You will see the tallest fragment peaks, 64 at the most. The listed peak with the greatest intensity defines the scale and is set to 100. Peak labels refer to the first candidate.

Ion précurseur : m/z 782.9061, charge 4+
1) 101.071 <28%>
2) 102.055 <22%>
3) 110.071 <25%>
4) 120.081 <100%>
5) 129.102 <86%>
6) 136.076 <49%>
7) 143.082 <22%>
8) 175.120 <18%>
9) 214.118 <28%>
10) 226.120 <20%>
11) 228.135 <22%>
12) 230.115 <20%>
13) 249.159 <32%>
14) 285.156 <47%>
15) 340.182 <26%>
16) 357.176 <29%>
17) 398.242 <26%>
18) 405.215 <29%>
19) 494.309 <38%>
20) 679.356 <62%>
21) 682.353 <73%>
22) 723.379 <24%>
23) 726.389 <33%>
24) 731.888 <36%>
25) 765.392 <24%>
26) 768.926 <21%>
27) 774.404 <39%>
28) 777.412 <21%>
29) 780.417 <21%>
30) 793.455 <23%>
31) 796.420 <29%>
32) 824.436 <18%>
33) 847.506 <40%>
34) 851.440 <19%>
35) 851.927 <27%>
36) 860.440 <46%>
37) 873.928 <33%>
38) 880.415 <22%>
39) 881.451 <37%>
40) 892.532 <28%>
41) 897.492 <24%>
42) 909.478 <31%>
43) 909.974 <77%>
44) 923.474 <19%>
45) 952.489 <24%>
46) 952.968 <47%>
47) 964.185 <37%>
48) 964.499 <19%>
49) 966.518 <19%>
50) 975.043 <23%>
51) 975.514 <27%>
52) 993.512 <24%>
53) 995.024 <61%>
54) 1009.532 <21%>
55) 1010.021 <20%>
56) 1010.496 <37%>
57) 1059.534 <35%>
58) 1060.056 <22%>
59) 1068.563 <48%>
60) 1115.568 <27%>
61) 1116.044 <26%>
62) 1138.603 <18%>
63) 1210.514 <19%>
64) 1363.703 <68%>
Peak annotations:
y1	175.120
y5	679.356
y5++	340.182
y7	881.451
y8	1010.496
y9	1138.603
y11	1363.703
y11++	682.353
y12++	731.888
y13++	796.420
y14++	860.440
y15++	909.974
y16++	966.518
y17++	995.024
y18++	1068.563
b3	405.215
b8	880.415
b19++	1060.056
y12-NH3++	723.379
y14-H2O++	851.440
y14-NH3++	851.927
b20-H2O++	1115.568
a2	249.159
int. PQ	226.120
int. VQ	228.135
int. VQE	357.176
int. GLVQ	398.242
imm Q	101.071
imm E	102.055
imm F	120.081
imm Y	136.076
Proposed peptide: IYQASTSELFGLVQEVPQKETTPFYPR
Chance of being right: 99%
Modifications: none; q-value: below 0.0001; From protein: GDP-mannose 4,6-dehydratase (gmd, B2URI9); Location: 132-158; Organism: Akkermansia muciniphila; Order not shown by the fragments: I1-Q3, A4-E8, P17-Q18, P23-P26

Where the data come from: organism=Akkermansia muciniphila ATCC BAA-835. Sample details: strain: MucT (ATCC BAA-835); material: cells; medium: basal medium; treatment: vehicle control; time: 21 h. The protein sample was treated with trypsin for digestion. MS instrument: Orbitrap Exploris 480 | fragmentation: HCD.